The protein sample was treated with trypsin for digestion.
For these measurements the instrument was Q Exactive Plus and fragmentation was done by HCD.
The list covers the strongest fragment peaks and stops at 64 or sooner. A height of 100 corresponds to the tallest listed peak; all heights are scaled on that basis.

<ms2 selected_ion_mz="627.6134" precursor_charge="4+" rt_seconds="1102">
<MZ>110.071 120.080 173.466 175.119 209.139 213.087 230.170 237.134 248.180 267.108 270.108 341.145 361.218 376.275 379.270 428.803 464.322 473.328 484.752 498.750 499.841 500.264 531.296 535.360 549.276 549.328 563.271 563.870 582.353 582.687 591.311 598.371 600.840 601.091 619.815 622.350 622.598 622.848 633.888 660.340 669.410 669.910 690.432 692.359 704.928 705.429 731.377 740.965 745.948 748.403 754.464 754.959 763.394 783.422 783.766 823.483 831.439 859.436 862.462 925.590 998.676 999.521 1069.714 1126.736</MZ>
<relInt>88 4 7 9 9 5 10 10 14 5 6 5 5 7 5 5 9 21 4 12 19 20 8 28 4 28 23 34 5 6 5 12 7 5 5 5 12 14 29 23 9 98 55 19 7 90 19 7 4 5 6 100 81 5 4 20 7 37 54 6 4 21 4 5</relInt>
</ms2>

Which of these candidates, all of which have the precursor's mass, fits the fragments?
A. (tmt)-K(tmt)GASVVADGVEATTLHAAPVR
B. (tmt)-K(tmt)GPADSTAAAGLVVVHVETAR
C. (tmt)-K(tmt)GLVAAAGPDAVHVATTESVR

The answer is C.

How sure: 99%
Fragment ions: {"110.07": "H immonium", "175.12": "y1", "209.14": "internal VH-CO", "213.09": "internal PD", "230.17": "cleaved tag", "237.13": "internal VH", "270.11": "internal GPD", "341.15": "internal AGPD", "361.22": "y3", "379.27": "b3²⁺", "428.80": "b4²⁺", "464.32": "b5²⁺", "499.84": "b6²⁺", "500.26": "y9²⁺", "535.36": "b7²⁺", "549.33": "b13³⁺", "563.87": "b8²⁺", "582.35": "b14³⁺", "582.69": "b14³⁺ iso1", "591.31": "y5", "669.91": "b10²⁺", "692.36": "y6", "705.43": "b11²⁺", "754.96": "b12²⁺", "763.39": "y7", "862.46": "y8", "998.68": "b6", "999.52": "y9", "1069.71": "b7", "1126.74": "b8"}